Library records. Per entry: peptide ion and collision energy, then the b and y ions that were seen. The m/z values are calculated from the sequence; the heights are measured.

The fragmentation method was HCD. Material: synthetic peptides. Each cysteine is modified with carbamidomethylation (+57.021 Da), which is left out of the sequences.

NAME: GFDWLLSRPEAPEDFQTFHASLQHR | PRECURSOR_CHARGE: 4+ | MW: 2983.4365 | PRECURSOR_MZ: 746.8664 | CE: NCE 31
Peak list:
175.119 → 21 [y1]
205.097 → 29 [b2]
312.178 → 4 [y2]
320.124 → 31 [b3]
424.728 → 17 [y7(2+)]
440.236 → 6 [y3]
498.262 → 9 [y8(2+)]
506.203 → 9 [b4]
548.786 → 15 [y9(2+)]
553.320 → 4 [y4]
571.609 → 5 [y14(3+)]
612.815 → 3 [y10(2+)]
619.287 → 8 [b5]
640.353 → 16 [y5]
686.349 → 22 [y11(2+)]
711.390 → 26 [y6]
722.687 → 11 [y18(3+)]
732.372 → 3 [b6]
743.863 → 8 [y12(2+)]
751.698 → 48 [y19(3+)]
789.393 → 100 [y20(3+)]
827.087 → 75 [y21(3+)]
848.449 → 25 [y7]
856.911 → 13 [y14(2+)]
889.114 → 30 [y22(3+)]
892.429 → 11 [y15(2+)]
927.456 → 42 [y23(3+)]
975.505 → 7 [b8]
995.517 → 17 [y8]
1005.477 → 14 [y17(2+)]
1096.565 → 7 [y9]
1224.623 → 4 [y10]
1272.637 → 4 [b11]
END

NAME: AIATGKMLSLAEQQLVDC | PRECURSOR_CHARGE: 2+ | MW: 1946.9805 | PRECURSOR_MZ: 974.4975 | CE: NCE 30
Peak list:
179.048 → 55 [y1]
185.128 → 30 [b2]
256.166 → 17 [b3]
294.075 → 100 [y2]
357.213 → 13 [b4]
393.144 → 23 [y3]
506.228 → 19 [y4]
542.330 → 8 [b6]
593.829 → 14 [b12(2+)]
634.286 → 11 [y5]
657.858 → 19 [b13(2+)]
673.370 → 24 [b7]
721.887 → 58 [b14(2+)]
762.345 → 6 [y6]
778.429 → 38 [b15(2+)]
786.454 → 50 [b8]
873.486 → 32 [b9]
986.570 → 42 [b10]
1057.607 → 27 [b11]
1186.650 → 42 [b12]
1314.709 → 18 [b13]
1442.767 → 16 [b14]
1555.851 → 8 [b15]
END

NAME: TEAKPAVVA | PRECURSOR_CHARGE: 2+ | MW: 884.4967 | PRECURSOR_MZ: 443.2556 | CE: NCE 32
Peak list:
189.123 → 48 [y2]
231.098 → 37 [b2]
288.192 → 2 [y3]
299.663 → 2 [b6(2+)]
302.135 → 10 [b3]
349.198 → 4 [b7(2+)]
430.230 → 6 [b4]
456.282 → 17 [y5]
527.282 → 2 [b5]
584.377 → 5 [y6]
598.320 → 19 [b6]
655.414 → 21 [y7]
697.388 → 100 [b7]
784.456 → 3 [y8]
796.456 → 5 [b8]
END

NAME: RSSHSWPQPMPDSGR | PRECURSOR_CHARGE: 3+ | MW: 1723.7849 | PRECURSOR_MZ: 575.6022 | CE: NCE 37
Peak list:
175.119 → 17 [y1]
232.140 → 2 [y2]
234.619 → 6 [b4(2+)]
266.130 → 2 [y5(2+)]
278.135 → 8 [b5(2+)]
319.172 → 34 [y3]
371.175 → 9 [b6(2+)]
468.231 → 12 [b4]
483.731 → 12 [b8(2+)]
531.252 → 38 [y5]
532.257 → 11 [b9(2+)]
555.263 → 24 [b5]
662.293 → 7 [y6]
741.333 → 36 [y13(2+)]
741.343 → 36 [b6]
759.345 → 100 [y7]
887.404 → 2 [y8]
966.454 → 7 [b8]
984.457 → 16 [y9]
END

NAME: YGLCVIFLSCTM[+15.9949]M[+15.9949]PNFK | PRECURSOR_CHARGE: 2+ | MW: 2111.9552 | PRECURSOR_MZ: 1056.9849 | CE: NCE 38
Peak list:
147.113 → 8 [y1]
221.092 → 31 [b2]
294.181 → 21 [y2]
334.176 → 35 [b3]
408.224 → 10 [y3]
494.207 → 20 [b4]
505.277 → 100 [y4]
593.275 → 11 [b5]
652.312 → 8 [y5]
706.359 → 3 [b6]
900.395 → 2 [y7]
1147.458 → 6 [y9]
END